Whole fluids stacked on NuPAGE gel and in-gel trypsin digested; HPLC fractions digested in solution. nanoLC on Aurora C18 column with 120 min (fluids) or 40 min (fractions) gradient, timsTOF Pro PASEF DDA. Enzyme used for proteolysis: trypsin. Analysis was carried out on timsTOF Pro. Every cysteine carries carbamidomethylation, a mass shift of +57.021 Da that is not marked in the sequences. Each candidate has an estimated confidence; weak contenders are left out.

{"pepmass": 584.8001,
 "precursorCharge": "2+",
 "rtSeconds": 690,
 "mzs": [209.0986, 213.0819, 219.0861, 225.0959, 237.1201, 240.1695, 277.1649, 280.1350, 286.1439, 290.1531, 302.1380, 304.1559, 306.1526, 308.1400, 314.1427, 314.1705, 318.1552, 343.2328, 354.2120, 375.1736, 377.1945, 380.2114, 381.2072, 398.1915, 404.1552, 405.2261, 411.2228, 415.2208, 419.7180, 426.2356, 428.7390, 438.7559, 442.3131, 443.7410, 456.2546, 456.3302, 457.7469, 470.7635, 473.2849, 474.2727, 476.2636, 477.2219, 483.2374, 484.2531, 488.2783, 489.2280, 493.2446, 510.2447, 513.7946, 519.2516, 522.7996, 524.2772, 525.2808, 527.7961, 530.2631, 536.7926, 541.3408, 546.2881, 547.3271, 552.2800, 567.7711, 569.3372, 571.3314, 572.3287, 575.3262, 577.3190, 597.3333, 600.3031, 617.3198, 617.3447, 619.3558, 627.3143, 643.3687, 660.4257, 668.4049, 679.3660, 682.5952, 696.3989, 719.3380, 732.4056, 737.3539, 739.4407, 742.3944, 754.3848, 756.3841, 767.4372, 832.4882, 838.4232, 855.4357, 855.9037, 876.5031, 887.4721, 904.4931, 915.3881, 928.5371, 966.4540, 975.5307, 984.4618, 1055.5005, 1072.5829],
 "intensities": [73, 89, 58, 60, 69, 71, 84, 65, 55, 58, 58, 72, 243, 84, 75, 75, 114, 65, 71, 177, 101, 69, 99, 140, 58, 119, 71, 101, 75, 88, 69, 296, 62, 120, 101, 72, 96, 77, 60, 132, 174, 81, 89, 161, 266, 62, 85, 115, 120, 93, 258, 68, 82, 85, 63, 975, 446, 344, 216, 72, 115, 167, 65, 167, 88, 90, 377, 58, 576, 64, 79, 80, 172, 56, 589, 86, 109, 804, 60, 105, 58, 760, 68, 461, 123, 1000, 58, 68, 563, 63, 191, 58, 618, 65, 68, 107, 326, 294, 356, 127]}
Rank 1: LAETHAELER (confidence 99%)
Precursor mass error: -2.4 ppm; Bonds covered: 7 of 9; Precursor neutral mass: 1167.586 Da; Order taken from the database: E7-L8, E9-R10
Peak labels: 304.1559 (y2); 314.1705 (b3); 415.2208 (b4); 519.2516 (y9-H2O^2+); 546.2881 (y4); 552.2800 (b5); 600.3031 (y5-NH3); 617.3198 (y5); 737.3539 (y6-NH3); 754.3848 (y6); 855.4357 (y7); 966.4540 (y8-H2O); 984.4618 (y8); 1055.5005 (y9)